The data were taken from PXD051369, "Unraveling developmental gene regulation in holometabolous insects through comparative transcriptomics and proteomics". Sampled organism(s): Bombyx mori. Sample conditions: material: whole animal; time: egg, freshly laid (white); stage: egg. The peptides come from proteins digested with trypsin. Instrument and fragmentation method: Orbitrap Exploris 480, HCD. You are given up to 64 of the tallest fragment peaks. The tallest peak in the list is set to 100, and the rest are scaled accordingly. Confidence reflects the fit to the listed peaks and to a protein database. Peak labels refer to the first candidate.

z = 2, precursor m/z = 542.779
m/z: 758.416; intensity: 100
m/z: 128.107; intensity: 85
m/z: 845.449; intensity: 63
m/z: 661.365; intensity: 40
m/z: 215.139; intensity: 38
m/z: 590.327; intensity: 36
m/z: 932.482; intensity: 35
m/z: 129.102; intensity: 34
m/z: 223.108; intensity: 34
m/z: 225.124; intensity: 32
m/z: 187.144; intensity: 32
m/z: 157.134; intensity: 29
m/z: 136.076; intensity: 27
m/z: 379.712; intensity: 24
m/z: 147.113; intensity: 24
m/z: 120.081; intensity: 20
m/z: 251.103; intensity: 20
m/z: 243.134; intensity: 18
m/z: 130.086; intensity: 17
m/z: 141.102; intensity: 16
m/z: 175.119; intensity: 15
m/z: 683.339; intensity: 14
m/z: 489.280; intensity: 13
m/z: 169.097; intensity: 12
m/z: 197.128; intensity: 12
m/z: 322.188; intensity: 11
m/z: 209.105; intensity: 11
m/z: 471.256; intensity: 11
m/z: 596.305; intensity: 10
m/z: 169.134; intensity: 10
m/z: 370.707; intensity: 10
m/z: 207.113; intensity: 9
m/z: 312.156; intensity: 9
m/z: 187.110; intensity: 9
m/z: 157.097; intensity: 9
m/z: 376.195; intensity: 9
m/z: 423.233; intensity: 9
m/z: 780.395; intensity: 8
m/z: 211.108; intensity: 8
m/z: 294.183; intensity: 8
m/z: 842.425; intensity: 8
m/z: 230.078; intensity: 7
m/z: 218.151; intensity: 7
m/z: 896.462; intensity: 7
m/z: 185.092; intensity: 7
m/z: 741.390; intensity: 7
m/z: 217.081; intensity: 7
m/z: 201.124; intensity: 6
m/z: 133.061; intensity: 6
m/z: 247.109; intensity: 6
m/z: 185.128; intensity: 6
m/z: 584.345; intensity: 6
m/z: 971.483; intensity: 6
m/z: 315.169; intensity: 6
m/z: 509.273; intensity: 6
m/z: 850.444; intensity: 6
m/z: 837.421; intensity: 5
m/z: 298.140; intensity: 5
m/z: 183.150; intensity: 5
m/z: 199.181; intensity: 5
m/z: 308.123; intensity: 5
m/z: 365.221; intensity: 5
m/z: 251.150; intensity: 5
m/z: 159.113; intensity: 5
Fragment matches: 147.113 = y1 +K, 218.151 = y2 +A, 315.169 = y3 +N[Ammonia-loss], 471.256 = y5 +GV, 584.345 = y6 +L, 842.425 = y8 +EE, 971.483 = y9 +E, 243.134 = b2 +IE, 129.102 = y1-H2O, 130.086 = y1-NH3, 201.124 = y2-NH3, 298.140 = y3-NH3, 225.124 = b2-H2O, 215.139 = a2
First choice: IEEELGVN[Ammonia-loss]AK (prob. 0.75)